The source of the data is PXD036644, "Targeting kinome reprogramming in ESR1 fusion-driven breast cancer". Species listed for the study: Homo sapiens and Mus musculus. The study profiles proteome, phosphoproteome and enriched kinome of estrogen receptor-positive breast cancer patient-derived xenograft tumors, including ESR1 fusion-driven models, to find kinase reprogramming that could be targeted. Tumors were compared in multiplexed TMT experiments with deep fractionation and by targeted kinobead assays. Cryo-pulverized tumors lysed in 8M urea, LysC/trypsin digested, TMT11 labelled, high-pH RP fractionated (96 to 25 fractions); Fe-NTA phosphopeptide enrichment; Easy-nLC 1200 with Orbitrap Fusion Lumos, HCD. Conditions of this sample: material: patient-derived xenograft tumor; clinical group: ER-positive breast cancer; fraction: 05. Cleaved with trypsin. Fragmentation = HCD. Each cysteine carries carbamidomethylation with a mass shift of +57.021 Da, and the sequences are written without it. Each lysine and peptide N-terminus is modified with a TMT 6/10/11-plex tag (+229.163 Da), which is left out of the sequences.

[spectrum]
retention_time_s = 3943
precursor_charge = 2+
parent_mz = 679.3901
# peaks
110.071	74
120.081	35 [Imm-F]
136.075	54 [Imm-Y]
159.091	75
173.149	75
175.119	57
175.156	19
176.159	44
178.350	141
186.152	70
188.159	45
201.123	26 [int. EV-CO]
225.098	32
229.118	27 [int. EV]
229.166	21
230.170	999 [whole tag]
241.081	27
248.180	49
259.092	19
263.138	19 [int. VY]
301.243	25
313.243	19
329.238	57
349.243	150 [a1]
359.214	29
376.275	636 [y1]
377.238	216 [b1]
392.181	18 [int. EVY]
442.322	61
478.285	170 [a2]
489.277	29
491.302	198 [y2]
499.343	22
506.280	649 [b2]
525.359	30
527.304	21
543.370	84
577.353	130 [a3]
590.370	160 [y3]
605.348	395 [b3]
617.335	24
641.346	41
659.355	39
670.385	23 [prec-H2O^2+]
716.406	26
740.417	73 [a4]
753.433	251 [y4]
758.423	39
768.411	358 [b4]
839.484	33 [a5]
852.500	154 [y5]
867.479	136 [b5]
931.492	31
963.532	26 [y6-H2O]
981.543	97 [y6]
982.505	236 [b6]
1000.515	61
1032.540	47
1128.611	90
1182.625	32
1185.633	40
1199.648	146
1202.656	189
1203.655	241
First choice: FEVYVDK
Reliability: firm
Runners-up: none in contention
Elemental formula: C59[13C]8H102N10[15N]2O17; Calculated mass: 1356.7695 Da; Mass error: -2.8 ppm; Matched intensity: 71%; Bonds covered: 6 of 6; Measured neutral mass: 1356.766 Da; Specificity: one end was not made by the enzyme; Stretches of unproven order: none